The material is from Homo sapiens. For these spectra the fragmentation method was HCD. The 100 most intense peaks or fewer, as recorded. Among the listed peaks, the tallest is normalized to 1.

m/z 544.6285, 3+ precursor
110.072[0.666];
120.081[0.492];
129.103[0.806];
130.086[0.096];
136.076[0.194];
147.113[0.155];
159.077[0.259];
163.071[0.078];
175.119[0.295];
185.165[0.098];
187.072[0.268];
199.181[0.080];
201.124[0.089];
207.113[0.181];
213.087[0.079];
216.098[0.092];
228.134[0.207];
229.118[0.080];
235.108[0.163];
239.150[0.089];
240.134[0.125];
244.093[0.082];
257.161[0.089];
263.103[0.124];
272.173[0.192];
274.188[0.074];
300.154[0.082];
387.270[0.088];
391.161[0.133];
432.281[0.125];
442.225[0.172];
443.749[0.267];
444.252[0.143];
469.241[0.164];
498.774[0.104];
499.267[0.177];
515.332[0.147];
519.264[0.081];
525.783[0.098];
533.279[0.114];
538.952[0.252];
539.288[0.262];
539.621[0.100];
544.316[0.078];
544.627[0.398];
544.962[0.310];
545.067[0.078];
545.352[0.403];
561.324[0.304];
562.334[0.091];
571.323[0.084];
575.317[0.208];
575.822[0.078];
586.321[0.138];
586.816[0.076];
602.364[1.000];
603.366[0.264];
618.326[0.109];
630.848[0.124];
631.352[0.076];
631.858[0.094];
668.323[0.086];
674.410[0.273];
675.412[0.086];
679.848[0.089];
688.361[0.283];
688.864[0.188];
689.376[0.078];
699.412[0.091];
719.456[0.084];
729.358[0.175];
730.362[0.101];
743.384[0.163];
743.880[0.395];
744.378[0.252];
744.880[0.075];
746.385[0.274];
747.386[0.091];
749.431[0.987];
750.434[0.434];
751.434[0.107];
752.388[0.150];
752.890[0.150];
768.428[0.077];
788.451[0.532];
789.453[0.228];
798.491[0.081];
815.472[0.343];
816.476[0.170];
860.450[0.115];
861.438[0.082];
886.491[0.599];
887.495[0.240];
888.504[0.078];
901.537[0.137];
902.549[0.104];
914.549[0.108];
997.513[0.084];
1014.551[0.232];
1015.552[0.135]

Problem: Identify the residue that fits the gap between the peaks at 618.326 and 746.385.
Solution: That is a gap of 128.059, so it matches glutamine (Q) (residue mass 128.059).

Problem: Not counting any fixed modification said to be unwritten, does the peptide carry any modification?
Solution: No, none.

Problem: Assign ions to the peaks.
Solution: y1 +R 175.12, y2 +V 274.19, y3 +I 387.27, y4 +Q 515.33, y5 +S 602.36, y6 +F 749.43, y7 +H 886.49, y7^2 443.75, y8 +Q 1014.55, y10^2 +FV 630.85, y11^2 +D 688.36, y12^2 +Q 752.39, b2 +KQ 257.16, b5 +DFV 618.33, b6 +Q 746.39, b7^2 +H 442.23, b11^2 679.85, y8-H2O^2 498.77, y8-NH3^2 499.27, y12-H2O^2 743.38, y12-NH3^2 743.88, b2-H2O 239.15, b2-NH3 240.13, b2-H2O^2 120.08, b6-NH3 729.36, prec-NH3^3 538.95, prec^3 544.63, internal FS-CO 207.11, internal SQ 216.10, internal VQ 228.13, internal FS 235.11, internal QD 244.09, internal DF 263.10, internal QDF 391.16, immonium H 110.07, y7^2 M+1 444.25, prec-NH3^3 M+1 539.29, prec-NH3^3 M+2 539.62, prec^3 M+1 544.96, y5 M+1 603.37, y10^2 M+1 631.35, y10^2 M+2 631.86, y11^2 M+1 688.86, b6-NH3 M+1 730.36, y12-NH3^2 M+1 744.38, y12-NH3^2 M+2 744.88, b6 M+1 747.39, y6 M+1 750.43, y6 M+2 751.43, y12^2 M+1 752.89, y7 M+1 887.50, y7 M+2 888.50, y8 M+1 1015.55

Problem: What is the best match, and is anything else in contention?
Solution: KQDFVQHFSQIVR
Probability: 0.99
Runners-up: none found

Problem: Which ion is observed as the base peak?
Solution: The peak at m/z 602.364 comes from y5, that is, the last 5 residues (SQIVR), charge 1+.